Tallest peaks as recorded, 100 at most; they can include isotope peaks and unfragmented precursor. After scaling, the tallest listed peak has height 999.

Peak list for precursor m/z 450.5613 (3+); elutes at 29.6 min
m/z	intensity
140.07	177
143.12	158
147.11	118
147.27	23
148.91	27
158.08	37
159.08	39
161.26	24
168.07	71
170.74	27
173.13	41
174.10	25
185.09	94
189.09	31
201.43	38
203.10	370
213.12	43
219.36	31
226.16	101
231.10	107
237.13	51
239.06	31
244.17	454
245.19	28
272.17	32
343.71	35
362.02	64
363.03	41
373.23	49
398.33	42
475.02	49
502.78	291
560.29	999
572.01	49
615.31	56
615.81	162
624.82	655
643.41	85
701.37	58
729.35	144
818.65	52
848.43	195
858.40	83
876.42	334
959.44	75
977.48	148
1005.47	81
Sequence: TEDTLRENFPK [very high, 99%]
Precursor mass error: -0.2 ppm
Bond coverage: 6 of 10
Neutral mass: 1348.662 Da
Residues the ladder does not order: T4-N8
Peak assignments:
147.11  y1
203.10  a2
226.16  y2-H2O
231.10  b2
244.17  y2
502.78  y8^2
560.29  y9^2
615.81  y10-H2O^2
624.82  y10^2
959.44  b8

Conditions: Taxon: Arabidopsis thaliana. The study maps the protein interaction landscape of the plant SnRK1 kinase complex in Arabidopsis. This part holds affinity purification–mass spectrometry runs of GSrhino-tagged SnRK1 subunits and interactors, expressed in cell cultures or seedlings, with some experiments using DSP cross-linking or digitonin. Enzyme used for proteolysis: trypsin.